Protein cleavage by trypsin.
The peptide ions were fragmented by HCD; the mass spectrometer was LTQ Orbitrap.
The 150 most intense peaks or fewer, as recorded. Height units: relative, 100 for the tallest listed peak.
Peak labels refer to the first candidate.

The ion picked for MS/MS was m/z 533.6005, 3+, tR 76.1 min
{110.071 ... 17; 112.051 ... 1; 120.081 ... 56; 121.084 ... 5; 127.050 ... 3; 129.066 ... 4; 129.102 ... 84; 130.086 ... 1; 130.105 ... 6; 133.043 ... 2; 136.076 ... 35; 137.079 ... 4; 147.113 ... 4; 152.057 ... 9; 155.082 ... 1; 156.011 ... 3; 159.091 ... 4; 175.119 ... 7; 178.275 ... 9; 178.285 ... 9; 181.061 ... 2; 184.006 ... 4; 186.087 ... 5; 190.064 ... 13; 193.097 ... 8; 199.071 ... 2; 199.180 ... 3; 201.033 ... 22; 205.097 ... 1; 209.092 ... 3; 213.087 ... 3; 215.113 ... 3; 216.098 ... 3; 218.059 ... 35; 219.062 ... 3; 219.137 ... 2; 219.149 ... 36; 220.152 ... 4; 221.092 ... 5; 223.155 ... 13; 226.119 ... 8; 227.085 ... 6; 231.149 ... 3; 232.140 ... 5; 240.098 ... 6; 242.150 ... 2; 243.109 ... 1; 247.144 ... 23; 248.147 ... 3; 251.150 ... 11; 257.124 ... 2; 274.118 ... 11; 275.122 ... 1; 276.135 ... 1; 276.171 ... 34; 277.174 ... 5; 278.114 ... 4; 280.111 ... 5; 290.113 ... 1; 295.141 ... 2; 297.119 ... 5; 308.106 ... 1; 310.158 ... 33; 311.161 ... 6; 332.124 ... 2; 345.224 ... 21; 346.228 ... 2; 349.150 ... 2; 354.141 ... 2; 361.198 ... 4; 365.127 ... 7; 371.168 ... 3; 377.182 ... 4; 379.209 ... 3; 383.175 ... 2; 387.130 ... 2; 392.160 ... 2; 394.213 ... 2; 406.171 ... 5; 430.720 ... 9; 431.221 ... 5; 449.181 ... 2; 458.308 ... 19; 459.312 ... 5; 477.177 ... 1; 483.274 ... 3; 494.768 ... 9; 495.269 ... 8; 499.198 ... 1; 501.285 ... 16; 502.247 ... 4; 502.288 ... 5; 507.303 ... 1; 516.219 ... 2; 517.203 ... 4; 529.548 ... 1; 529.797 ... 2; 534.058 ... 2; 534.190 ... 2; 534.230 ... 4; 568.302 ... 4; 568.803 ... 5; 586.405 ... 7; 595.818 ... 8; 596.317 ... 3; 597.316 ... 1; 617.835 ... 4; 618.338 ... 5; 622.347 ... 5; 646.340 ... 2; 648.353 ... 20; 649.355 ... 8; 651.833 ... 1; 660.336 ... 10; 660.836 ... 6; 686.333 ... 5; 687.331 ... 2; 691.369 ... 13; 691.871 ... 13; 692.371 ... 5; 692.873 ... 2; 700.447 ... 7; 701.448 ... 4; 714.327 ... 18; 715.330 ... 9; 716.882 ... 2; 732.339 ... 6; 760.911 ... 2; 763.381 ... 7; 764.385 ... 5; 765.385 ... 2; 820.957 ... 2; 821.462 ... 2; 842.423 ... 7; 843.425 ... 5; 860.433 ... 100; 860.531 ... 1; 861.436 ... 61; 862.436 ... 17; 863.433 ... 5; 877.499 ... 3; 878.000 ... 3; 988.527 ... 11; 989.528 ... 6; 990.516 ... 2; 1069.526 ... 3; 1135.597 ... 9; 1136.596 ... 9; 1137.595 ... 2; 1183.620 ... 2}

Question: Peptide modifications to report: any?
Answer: Yes, it carries carbamidomethylation on C2 and biotinylation on K10.

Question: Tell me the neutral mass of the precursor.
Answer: Result 1597.780 Da; calc: (m/z − 1.00728) × 3.

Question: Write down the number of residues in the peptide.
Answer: Residue count: 11.

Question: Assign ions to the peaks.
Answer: 147.113 -> y1 +K, 501.285 -> y2 +K[Biotin], 648.353 -> y3 +F, 763.381 -> y4 +D, 860.433 -> y5 +P, 430.720 -> y5 2+, 988.527 -> y6 +K, 494.768 -> y6 2+, 1135.597 -> y7 +F, 568.302 -> y7 2+, 617.835 -> y8 2+ +V, 691.369 -> y9 2+ +F, 218.059 -> b2 +GC[Carbamidomethyl], 365.127 -> b3 +F, 129.102 -> y1-H2O, 130.086 -> y1-NH3, 483.274 -> y2-H2O, 842.423 -> y5-H2O, 190.064 -> a2, 394.213 -> internal FVF, 714.327 -> internal PDFK[Biotin], 120.081 -> imm. F, 133.043 -> imm. C(cam), 121.084 -> imm. F M+1, 130.105 -> y1-H2O M+1, 219.062 -> b2 M+1, 431.221 -> y5 2+ M+1, 495.269 -> y6 2+ M+1, 502.288 -> y2 M+1, 568.803 -> y7 2+ M+1, 618.338 -> y8 2+ M+1, 649.355 -> y3 M+1, 691.871 -> y9 2+ M+1, 692.371 -> y9 2+ M+2, 692.873 -> y9 2+ M+3, 715.330 -> internal PDFK[Biotin] M+1, 764.385 -> y4 M+1, 765.385 -> y4 M+2, 843.425 -> y5-H2O M+1, 861.436 -> y5 M+1, 862.436 -> y5 M+2, 863.433 -> y5 M+3, 989.528 -> y6 M+1, 1136.596 -> y7 M+1, 1137.595 -> y7 M+2

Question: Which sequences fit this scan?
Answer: GC[Carbamidomethyl]FVFKPDFK[Biotin]K - very likely

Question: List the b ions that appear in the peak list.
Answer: b2 and b3.

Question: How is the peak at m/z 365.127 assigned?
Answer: The signal at m/z 365.127 corresponds to b3, namely the first 3 residues (GCF), charge 1+.